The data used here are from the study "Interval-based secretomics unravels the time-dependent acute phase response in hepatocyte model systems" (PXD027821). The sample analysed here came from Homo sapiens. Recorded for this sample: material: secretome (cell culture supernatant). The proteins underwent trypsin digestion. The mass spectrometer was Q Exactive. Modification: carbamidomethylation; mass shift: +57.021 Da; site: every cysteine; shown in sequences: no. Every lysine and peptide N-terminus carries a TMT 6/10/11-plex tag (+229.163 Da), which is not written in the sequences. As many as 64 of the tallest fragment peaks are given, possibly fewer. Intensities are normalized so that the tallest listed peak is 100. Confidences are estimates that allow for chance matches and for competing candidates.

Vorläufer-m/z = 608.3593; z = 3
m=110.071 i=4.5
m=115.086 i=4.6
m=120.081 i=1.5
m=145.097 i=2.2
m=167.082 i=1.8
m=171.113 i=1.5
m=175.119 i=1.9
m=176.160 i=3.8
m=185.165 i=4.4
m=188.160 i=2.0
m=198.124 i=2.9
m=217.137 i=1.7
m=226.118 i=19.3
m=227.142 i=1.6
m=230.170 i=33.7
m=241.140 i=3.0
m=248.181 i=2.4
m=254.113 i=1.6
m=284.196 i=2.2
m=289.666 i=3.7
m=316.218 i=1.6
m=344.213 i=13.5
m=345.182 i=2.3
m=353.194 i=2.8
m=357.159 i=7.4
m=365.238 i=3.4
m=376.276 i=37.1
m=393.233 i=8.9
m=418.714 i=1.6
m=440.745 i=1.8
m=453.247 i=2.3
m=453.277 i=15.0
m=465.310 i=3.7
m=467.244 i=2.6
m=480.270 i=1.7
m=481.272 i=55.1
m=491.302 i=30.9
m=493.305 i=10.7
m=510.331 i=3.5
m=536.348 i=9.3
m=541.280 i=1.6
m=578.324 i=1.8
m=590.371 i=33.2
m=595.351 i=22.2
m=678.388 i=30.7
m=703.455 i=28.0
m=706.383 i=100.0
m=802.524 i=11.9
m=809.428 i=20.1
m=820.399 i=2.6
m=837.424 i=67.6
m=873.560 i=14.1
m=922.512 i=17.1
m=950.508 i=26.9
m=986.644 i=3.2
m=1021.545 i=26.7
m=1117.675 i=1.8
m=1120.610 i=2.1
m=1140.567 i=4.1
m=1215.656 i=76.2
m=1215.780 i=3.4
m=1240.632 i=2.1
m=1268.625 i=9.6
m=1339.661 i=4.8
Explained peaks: 376.276: y1 +K; 491.302: y2 +D; 590.371: y3 +V; 703.455: y4 +L; 802.524: y5 +V; 873.560: y6 +A; 986.644: y7 +I; 1117.675: y8 +M; 344.213: b1 +N; 481.272: b2 +H; 241.140: b2 2+; 578.324: b3 +P; 289.666: b3 2+; 706.383: b4 +Q; 837.424: b5 +M; 950.508: b6 +I; 1021.545: b7 +A; 1120.610: b8 +V; 345.182: b4-NH3 2+; 820.399: b5-NH3; 467.244: b6-NH3 2+; 316.218: a1; 453.277: a2; 678.388: a4; 809.428: a5; 922.512: a6; 171.113: internal AV; 198.124: internal PQ-CO; 226.118: internal PQ; 284.196: internal IAV; 357.159: internal PQM; 541.280: internal PQMIA; 110.071: imm H; 230.170: intact tag
Likeliest peptide: NHPQMIAVLVDK (99%)
Mods: only the fixed ones; Monoisotopic mass: 1822.0541 Da; Error: +1.1 ppm; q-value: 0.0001; Protein match: Nuclear cap-binding protein subunit 1 (NCBP1, Q09161); Organism: Homo sapiens; Precursor neutral mass: 1822.056 Da